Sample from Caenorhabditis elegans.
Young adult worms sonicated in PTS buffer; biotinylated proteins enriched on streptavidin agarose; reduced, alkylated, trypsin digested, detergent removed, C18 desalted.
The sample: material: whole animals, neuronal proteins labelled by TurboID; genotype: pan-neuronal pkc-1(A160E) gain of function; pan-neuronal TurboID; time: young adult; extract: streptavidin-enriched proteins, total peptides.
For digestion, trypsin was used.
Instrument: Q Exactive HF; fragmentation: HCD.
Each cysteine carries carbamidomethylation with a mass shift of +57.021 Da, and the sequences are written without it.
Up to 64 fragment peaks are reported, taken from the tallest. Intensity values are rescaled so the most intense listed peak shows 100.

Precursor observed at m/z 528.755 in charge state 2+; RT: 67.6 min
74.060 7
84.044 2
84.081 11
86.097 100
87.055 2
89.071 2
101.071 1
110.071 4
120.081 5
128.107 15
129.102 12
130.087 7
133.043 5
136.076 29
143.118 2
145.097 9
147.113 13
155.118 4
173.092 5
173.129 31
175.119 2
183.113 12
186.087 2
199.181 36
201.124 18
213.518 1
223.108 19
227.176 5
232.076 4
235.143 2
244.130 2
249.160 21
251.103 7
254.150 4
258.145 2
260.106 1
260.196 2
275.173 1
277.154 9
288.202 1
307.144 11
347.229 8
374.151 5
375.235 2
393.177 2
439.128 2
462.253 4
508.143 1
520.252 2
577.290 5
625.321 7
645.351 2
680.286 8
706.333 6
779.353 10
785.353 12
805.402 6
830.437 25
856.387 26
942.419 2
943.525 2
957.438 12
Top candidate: VTACYDSIK 99%
Chemical formula: C45H73N11O16S
Bond coverage: 8 of 8
Ion assignments: 74.060 immonium T, 84.081 immonium K-NH3, 86.097 immonium L/I, 129.102 y1-H2O, 130.087 y1-NH3, 133.043 immonium C(cam), 136.076 immonium Y, 145.097 TA-CO internal, 147.113 y1, 173.092 TA internal, 173.129 a2, 183.113 b2-H2O, 201.124 b2, 232.076 AC internal, 254.150 b3-H2O, 260.196 y2, 347.229 y3, 393.177 y6++, 439.128 CYD internal, 462.253 y4, 625.321 y5, 785.353 y6, 856.387 y7, 957.438 y8